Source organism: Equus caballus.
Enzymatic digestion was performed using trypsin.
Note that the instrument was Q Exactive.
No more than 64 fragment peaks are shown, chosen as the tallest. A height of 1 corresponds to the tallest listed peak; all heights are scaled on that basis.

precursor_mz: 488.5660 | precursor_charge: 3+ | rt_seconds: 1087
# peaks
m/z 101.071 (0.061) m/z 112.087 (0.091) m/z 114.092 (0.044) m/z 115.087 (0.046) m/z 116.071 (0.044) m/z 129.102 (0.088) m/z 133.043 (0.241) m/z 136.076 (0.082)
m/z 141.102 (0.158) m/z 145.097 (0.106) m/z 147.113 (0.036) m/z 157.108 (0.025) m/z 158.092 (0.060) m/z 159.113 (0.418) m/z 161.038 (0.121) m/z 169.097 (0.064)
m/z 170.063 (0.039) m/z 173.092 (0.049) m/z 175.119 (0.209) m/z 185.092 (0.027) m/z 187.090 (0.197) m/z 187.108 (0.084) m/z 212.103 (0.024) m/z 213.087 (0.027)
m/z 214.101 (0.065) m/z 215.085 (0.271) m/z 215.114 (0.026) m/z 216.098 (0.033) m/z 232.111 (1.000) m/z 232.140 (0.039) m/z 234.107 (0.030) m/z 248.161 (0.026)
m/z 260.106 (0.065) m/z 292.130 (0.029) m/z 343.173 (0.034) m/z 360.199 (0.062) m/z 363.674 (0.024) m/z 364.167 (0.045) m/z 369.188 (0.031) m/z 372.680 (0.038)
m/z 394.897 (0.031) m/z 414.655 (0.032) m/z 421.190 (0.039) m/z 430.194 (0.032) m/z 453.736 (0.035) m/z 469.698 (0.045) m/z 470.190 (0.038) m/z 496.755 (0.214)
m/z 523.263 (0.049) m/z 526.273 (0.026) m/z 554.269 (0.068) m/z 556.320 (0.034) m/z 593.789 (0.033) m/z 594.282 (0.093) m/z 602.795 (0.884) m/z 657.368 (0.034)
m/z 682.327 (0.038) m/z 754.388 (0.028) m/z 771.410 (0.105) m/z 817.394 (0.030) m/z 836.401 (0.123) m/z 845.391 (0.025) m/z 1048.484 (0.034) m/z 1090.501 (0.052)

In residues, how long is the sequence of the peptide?
Peptide length = 12 residues.

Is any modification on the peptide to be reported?
Yes. The peptide carries the following: carbamidomethylation on C1.

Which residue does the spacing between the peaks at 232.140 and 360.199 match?
Gap 128.059: glutamine (Q), residue mass 128.059.

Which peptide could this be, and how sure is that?
C[Carbamidomethyl]VPDRGQQYQGR
Match confidence: 99%

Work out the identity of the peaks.
m/z 101.071: immonium Q
m/z 112.087: immonium R-NH3
m/z 133.043: a1
m/z 136.076: immonium Y
m/z 157.108: y1-H2O
m/z 158.092: y1-NH3
m/z 175.119: y1
m/z 185.092: int PD-CO
m/z 213.087: int PD
m/z 215.114: y2-NH3
m/z 232.111: a2
m/z 232.140: y2
m/z 260.106: b2
m/z 292.130: int QY
m/z 343.173: y3-NH3
m/z 360.199: y3
m/z 369.188: int PDR
m/z 496.755: y8²⁺
m/z 523.263: y4
m/z 554.269: y9²⁺
m/z 593.789: y10-H2O²⁺
m/z 594.282: y10-NH3²⁺
m/z 602.795: y10²⁺
m/z 682.327: int PDRGQQ
m/z 836.401: y7
m/z 1090.501: y9-NH3

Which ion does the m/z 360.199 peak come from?
m/z 360.199 represents y3, namely the last 3 residues (QGR), charge 1+.